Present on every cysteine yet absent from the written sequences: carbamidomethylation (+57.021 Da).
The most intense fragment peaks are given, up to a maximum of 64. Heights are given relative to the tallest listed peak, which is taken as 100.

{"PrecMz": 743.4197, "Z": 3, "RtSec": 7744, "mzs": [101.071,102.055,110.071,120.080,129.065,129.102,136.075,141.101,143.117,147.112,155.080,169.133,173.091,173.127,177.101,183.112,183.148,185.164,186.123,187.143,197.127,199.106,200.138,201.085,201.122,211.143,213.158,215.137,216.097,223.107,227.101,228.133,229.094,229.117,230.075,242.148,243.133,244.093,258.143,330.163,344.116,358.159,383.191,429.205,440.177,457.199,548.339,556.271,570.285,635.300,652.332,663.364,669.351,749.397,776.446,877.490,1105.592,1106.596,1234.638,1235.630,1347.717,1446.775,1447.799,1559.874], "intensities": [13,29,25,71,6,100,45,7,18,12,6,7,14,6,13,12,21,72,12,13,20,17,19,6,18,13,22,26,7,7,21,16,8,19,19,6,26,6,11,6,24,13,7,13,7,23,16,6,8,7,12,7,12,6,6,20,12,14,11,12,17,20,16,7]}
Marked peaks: 147.112 -> y1 +K; 548.339 -> y5; 663.364 -> y6 +D; 776.446 -> y7 +L; 877.490 -> y8 +T; 1105.592 -> y10 +DL; 1234.638 -> y11 +E; 1347.717 -> y12 +L; 1446.775 -> y13 +V; 1559.874 -> y14 +I; 213.158 -> b2 +VI; 556.271 -> b5 +DNN; 669.351 -> b6 +I; 129.102 -> y1-H2O; 652.332 -> b6-NH3; 1106.596 -> b10-NH3; 185.164 -> a2; 330.163 -> DLT internal; 344.116 -> DNN internal; 358.159 -> LED internal; 457.199 -> IDNN internal; 102.055 -> immonium E
Suggested sequence: VIDNNIIVLEDLTLDTAKTK, probability 0.99
Calculated mass: 2227.2311 Da | Precursor error: +2.8 ppm | Explained intensity: 42% | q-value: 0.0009 | Protein's organism: Bacillus subtilis

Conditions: The material is from Bacillus subtilis subsp. subtilis str. 168. Sample details: strain: 168 trp+; material: cells (intracellular proteins); extract: Lys-C digest; method: Q Exactive, HCD. The peptide ions were fragmented by HCD.